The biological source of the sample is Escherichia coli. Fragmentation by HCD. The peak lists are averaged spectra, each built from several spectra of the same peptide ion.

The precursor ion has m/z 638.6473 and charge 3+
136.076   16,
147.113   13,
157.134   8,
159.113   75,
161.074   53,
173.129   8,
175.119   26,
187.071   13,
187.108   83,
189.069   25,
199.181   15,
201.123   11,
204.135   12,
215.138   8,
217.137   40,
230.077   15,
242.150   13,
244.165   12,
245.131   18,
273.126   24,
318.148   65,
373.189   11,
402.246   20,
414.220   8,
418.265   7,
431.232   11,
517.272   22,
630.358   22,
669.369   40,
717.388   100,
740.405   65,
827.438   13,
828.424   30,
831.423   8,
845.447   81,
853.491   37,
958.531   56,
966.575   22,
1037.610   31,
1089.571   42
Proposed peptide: GMN[Deamidated]DEETVALIAGGHTLGK, confident
Calculated mass: 1912.9200 Da; Matched intensity: 42%; Source protein: Catalase-peroxidase (katG, P13029); Order not shown by the fragments: G1-M2, N3-V8, G13-H15
Peak annotations: y1+ (147.11), y3++ (159.11), a2+ (161.07), y2-NH3+ (187.11), b2+ (189.07), y4-NH3++ (201.12), y2+ (204.14), int TL (215.14), int IAG (242.15), y4+ (418.27), y7+ (669.37), y8+ (740.41), y9+ (853.49), y10+ (966.58), y11+ (1037.61)